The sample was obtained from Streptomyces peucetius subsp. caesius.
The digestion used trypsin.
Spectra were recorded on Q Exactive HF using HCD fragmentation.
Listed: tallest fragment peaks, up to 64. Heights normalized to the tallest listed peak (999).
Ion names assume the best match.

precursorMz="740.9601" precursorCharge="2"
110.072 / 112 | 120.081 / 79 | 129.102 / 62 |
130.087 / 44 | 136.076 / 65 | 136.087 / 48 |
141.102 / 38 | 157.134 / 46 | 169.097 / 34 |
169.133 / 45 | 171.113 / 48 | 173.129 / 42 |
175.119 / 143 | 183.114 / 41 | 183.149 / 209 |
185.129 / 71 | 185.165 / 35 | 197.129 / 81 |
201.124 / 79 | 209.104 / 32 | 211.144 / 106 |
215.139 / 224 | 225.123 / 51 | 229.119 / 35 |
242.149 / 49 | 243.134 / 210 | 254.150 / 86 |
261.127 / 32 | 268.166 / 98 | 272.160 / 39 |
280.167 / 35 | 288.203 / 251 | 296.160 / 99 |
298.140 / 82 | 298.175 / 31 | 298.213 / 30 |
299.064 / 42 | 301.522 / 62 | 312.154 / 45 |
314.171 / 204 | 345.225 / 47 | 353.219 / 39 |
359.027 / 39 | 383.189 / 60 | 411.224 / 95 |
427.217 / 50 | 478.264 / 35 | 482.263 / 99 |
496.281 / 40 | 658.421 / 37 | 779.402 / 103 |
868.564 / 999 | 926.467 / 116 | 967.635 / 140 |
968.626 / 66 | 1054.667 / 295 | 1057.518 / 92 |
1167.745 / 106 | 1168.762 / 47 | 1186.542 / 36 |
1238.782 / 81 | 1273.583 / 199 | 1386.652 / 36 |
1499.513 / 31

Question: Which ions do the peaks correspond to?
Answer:
* 175.119 = y1+
* 288.203 = y2+
* 345.225 = y3+
* 658.421 = y6+
* 868.564 = y8+
* 967.635 = y9+
* 1054.667 = y10+
* 1167.745 = y11+
* 1238.782 = y12+
* 243.134 = b2+
* 314.171 = b3+
* 225.123 = b2-H2O+
* 296.160 = b3-H2O+
* 496.281 = b5-H2O+
* 215.139 = a2+
* 157.134 = internal-LA-CO
* 169.133 = internal-VP-CO
* 171.113 = internal-LG
* 173.129 = internal-LS-CO
* 183.114 = internal-LS-H2O
* 183.149 = internal-PL-CO
* 185.129 = internal-LA
* 197.129 = internal-VP
* 201.124 = internal-LS
* 211.144 = internal-PL
* 254.150 = internal-ALS-H2O
* 272.160 = internal-ALS
* 298.213 = internal-LAL

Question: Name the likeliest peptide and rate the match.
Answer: ELALSVPLTVLGLR - confident, 99%

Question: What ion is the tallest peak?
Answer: m/z: 868.564 | Ion: y8+ | Description: the last 8 residues (PLTVLGLR), charge 1+

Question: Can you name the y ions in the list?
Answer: y1, y2, y3, y6, y8, y9, y10, y11 and y12.

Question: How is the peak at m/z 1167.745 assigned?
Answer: At m/z 1167.745 the ion is y11+, which denotes the last 11 residues (LSVPLTVLGLR), charge 1+.

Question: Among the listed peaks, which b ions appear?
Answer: b2 and b3.